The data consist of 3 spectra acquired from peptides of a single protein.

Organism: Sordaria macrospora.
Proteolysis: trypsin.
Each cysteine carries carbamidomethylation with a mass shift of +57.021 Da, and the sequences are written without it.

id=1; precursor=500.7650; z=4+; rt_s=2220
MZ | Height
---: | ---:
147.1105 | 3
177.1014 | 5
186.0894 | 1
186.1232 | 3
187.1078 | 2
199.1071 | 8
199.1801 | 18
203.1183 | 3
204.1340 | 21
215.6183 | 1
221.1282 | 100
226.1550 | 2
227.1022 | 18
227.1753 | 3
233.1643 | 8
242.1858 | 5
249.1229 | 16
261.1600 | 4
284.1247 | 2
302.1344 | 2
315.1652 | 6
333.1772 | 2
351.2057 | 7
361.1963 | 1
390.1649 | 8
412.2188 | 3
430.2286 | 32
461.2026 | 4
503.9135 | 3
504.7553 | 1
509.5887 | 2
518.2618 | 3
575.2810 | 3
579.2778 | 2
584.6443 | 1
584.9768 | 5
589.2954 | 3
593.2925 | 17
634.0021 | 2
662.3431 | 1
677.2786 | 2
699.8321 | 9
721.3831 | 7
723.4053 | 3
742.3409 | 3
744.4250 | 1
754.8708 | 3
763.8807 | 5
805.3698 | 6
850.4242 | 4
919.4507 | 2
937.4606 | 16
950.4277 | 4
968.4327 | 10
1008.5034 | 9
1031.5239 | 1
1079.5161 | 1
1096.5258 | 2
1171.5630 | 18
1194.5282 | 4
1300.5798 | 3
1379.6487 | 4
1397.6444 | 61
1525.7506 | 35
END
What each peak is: 147.1105 (y1+ +K), 204.1340 (y2+ +G), 333.1772 (y3+ +E), 430.2286 (y4+ +P), 215.6183 (y4++), 593.2925 (y5+ +Y), 721.3831 (y6+ +K), 361.1963 (y6++), 850.4242 (y7+ +E), 937.4606 (y8+ +S), 1008.5034 (y9+ +A), 504.7553 (y9++), 1171.5630 (y10+ +Y), 1397.6444 (y12+ +PE), 1525.7506 (y13+ +K), 584.6443 (y15+++ +LI), 249.1229 (b2+ +TF), 186.1232 (y2-H2O+), 187.1078 (y2-NH3+), 315.1652 (y3-H2O+), 412.2188 (y4-H2O+), 575.2810 (y5-H2O+), 919.4507 (y8-H2O+), 1379.6487 (y12-H2O+), 754.8708 (y13-NH3++), 221.1282 (a2+), 199.1071 (PE-CO internal), 199.1801 (LI-CO internal), 226.1550 (KP internal), 227.1022 (PE internal), 227.1753 (LI internal), 233.1643 (FL-CO internal), 242.1858 (IK internal), 261.1600 (FL internal), 284.1247 (PEG internal), 390.1649 (PEY internal), 461.2026 (PEYA internal), 518.2618 (KPEY internal), 677.2786 (PEYASE internal)
Match: TFLIKPEYASEKYPEGK
Match confidence: very high
Next best: nothing close

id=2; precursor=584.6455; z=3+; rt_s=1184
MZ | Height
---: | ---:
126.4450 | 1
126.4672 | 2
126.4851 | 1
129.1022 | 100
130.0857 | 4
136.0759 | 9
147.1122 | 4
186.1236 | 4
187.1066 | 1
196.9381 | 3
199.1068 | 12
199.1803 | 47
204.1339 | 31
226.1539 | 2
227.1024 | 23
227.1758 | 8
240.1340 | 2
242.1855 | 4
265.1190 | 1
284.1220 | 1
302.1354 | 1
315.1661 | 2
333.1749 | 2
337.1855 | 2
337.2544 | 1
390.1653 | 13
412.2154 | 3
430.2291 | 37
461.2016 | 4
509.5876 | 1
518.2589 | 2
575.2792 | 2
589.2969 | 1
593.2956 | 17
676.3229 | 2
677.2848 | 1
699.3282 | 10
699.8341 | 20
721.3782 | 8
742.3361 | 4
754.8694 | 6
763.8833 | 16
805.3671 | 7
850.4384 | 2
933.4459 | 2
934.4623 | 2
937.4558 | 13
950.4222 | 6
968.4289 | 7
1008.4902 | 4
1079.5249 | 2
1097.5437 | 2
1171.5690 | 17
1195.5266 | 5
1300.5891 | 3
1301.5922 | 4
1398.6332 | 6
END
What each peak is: 147.1122 (y1+ +K), 204.1339 (y2+ +G), 333.1749 (y3+ +E), 430.2291 (y4+ +P), 593.2956 (y5+ +Y), 721.3782 (y6+ +K), 850.4384 (y7+ +E), 937.4558 (y8+ +S), 1008.4902 (y9+ +A), 1171.5690 (y10+ +Y), 1300.5891 (y11+ +E), 699.3282 (y12++ +P), 227.1758 (b2+ +LI), 129.1022 (y1-H2O+), 130.0857 (y1-NH3+), 186.1236 (y2-H2O+), 187.1066 (y2-NH3+), 315.1661 (y3-H2O+), 412.2154 (y4-H2O+), 575.2792 (y5-H2O+), 754.8694 (y13-NH3++), 337.2544 (b3-H2O+), 199.1803 (a2+), 199.1068 (PE-CO internal), 226.1539 (KP internal), 227.1024 (PE internal), 242.1855 (IK internal), 284.1220 (PEG internal), 390.1653 (PEY internal), 461.2016 (PEYA internal), 518.2589 (KPEY internal), 136.0759 (immonium Y), 1301.5922 (y11+ 13C)
Match: LIKPEYASEKYPEGK
Match confidence: very high
Next best: nothing close

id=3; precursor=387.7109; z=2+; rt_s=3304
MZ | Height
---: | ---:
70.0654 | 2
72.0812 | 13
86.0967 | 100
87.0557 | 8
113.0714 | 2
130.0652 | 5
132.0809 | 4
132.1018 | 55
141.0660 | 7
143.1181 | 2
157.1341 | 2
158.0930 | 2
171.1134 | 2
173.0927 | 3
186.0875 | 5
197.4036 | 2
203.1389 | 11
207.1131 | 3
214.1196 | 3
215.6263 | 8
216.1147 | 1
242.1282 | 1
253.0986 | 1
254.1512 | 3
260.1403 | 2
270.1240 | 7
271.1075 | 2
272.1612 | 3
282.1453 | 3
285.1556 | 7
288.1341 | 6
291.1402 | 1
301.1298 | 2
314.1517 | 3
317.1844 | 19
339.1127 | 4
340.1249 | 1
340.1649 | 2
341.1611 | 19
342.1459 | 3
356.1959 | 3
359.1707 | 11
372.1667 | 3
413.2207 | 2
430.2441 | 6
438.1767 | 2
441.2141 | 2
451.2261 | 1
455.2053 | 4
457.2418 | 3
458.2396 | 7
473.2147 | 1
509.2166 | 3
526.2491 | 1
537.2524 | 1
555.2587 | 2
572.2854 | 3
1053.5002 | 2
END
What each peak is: 132.1018 (y1+ +L), 203.1389 (y2+ +A), 317.1844 (y3+ +N), 288.1341 (b2+ +WT), 359.1707 (b3+ +A), 458.2396 (b4+ +V), 572.2854 (b5+ +N), 270.1240 (b2-H2O+), 341.1611 (b3-H2O+), 555.2587 (b5-NH3+), 260.1403 (a2+), 430.2441 (a4+), 143.1181 (AV-CO internal), 158.0930 (NA-CO internal), 171.1134 (AV internal), 173.0927 (TA internal), 186.0875 (NA internal), 214.1196 (VN internal), 254.1512 (TAV-H2O internal), 272.1612 (TAV internal), 285.1556 (AVN internal), 72.0812 (immonium V), 86.0967 (immonium L/I), 87.0557 (immonium N)
Match: WTAVNAL
Match confidence: high
Next best: nothing close

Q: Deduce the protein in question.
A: 6-phosphogluconate dehydrogenase, decarboxylating (SMACR_02832, A0A8S9A005).

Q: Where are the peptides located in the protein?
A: WTAVNAL (267-273), TFLIKPEYASEKYPEGK (456-472), LIKPEYASEKYPEGK (458-472).

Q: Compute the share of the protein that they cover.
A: Coverage: 24 of 492 residues, 5%.